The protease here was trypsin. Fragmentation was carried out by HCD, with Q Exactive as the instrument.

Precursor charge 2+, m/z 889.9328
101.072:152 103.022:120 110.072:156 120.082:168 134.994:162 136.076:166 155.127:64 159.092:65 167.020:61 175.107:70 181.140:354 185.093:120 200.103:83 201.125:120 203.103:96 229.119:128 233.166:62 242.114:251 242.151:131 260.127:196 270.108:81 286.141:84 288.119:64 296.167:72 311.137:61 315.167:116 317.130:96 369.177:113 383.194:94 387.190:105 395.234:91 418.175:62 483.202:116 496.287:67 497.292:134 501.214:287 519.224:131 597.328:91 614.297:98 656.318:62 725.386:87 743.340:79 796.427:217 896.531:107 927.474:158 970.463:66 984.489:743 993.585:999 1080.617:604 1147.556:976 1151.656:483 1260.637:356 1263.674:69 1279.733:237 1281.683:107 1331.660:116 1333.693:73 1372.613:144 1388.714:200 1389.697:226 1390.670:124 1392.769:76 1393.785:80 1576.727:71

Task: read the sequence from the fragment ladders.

The precursor is at m/z 889.9328, its charge is 2+, and its neutral mass is 1777.851 Da.

The y series goes from the C-terminus, and its starting value is water plus a proton (19.018):
y1 181.140: +162.122 = R(+6.02)
y2 296.167: +115.027 = D
y3 395.234: +99.067 = V
y4 496.287: +101.053 = T
y5 597.328: +101.041 = T
y6 725.386: +128.058 = Q
y7 796.427: +71.041 = A
y8 927.474: +131.047 = M
y9 984.489: +57.015 = G
y10 1147.556: +163.067 = Y
y11 1260.637: +113.081 = L/I
y12 1331.660: +71.023 = A
y ion 1576.727: +245.067 = a gap that may be M + N (this step gives no order)
Final y -> MH+: 202.13 = a gap of unknown composition

Reading from the N-terminal end, the b series starts at a proton (1.007):
b2 203.103: +202.096 = a gap that may be A + M, or C + V, or T + T (this step gives no order)
b3 260.127: +57.024 = G
b ion 519.224: +259.097 = a gap that may be C + R, or M + Q (this step gives no order)

The complement of y 1331.660 lies 188.08 from b 260.127: a gap that may be G + M, or S + T (this step gives no order)

Reading, N- to C-terminus: <gap 202.096>G<gap 188.08>ALYGMAQTTVDR[Label:13C(6)] (unresolved stretches are given as masses). L stands for leucine or isoleucine, which have the same mass.

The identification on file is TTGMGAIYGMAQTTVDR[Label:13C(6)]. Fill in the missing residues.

- TT: calculated 202.095, observed 202.096
- MG: calculated 188.062, observed 188.08
Calculated mass 1777.843 Da; observed 1777.851 Da.

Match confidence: 99%
Peak labels:
- y1, 181.140
- y2, 296.167
- y3, 395.234
- y4, 496.287
- y5, 597.328
- y6, 725.386
- y7, 796.427
- y8, 927.474
- y9, 984.489
- y10, 1147.556
- y11, 1260.637
- y12, 1331.660
- y13, 1388.714
- y15, 1576.727
- b2, 203.103
- b3, 260.127
- b6, 519.224
- b2-H2O, 185.093
- b3-H2O, 242.114
- b6-H2O, 501.214
- b7-H2O, 614.297
- a2, 175.107
- AQ internal, 200.103
- TV internal, 201.125
- GAI internal, 242.151
- GMGA internal, 317.130
- Q immonium, 101.072
- Y immonium, 136.076